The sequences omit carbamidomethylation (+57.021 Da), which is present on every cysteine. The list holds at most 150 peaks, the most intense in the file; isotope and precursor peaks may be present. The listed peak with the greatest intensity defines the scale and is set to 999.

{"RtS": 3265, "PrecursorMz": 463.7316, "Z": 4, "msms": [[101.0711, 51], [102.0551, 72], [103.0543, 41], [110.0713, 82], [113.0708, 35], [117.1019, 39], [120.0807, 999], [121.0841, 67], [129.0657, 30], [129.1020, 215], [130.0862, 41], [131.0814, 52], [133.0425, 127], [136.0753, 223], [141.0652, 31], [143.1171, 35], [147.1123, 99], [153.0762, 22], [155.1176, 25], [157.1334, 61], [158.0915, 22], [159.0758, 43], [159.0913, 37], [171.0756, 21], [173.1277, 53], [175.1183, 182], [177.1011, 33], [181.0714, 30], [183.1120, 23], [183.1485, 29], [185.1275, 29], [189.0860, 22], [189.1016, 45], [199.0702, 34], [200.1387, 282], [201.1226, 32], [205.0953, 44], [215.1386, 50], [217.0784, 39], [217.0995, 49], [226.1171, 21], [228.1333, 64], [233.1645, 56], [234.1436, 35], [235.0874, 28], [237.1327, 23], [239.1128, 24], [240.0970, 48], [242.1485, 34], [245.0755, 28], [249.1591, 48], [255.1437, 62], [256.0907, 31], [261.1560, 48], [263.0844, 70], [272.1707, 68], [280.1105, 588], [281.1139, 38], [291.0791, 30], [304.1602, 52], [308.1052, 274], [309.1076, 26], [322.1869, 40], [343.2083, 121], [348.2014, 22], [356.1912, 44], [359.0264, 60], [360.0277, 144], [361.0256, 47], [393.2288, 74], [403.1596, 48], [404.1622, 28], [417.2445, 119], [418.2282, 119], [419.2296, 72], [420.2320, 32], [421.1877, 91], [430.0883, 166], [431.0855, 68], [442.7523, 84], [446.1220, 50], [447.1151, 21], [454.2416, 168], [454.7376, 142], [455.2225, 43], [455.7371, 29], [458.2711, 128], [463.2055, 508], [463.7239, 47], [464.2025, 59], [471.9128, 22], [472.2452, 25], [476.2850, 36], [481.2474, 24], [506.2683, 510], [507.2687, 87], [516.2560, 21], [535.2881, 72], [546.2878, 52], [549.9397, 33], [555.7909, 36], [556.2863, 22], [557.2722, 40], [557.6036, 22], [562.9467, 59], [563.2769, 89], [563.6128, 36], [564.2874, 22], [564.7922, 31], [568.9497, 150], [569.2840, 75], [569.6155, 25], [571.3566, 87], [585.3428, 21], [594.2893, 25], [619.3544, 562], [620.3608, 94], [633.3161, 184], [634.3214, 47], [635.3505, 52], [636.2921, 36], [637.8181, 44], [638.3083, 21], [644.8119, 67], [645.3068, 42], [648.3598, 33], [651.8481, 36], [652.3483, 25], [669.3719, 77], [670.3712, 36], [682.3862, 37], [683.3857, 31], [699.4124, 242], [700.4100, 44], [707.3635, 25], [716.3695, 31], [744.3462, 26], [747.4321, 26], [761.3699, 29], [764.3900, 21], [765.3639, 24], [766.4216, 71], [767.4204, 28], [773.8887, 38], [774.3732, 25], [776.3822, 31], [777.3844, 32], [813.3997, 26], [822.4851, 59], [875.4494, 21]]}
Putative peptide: FGTDEGKKDIQSELER
Posterior probability: 99%
Elemental formula: C78H126N22O30
Calculated mass: 1850.9010 Da
Precursor mass error: -2.0 ppm
Intensity explained: 23%
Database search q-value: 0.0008
Protein match: Ribosomal protein L3 (AXG93_461s1200, A0A176VDP4)
Organism: Marchantia polymorpha
Observed mass: 1850.897 Da
Peak identities: 101.0711 (imm(Q)), 102.0551 (imm(E)), 120.0807 (imm(F)), 121.0841 (imm(F) M+1), 158.0915 (y1-17), 175.1183 (y1), 177.1011 (a2), 205.0953 (b2), 304.1602 (y2), 403.1596 (b4-18), 404.1622 (b4-18 M+1), 417.2445 (y3), 516.2560 (y13^3), 546.2878 (y4), 549.9397 (y14^3), 568.9497 (y15^3), 569.2840 (y15^3 M+1), 569.6155 (y15^3 M+2), 633.3161 (y5), 634.3214 (y5 M+1), 644.8119 (b12-18^2), 651.8481 (y11^2), 652.3483 (y11^2 M+1), 707.3635 (y12-18^2), 716.3695 (y12^2), 744.3462 (y6-17), 761.3699 (y6), 765.3639 (y13-17^2), 773.8887 (y13^2)

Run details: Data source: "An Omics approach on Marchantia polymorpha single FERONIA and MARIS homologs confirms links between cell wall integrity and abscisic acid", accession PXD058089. Sample source (organism): Marchantia polymorpha. Recorded for this sample: run type: fraction series; material: thallus with rhizoids; pooled conditions: Tak-1, Tak-2, Mpfer-1, Mpmri-1; extract: strong cation exchange fractionation; fraction: SCX fraction 8. The sample was digested using trypsin. Fragmentation: HCD; instrument: Q Exactive Plus.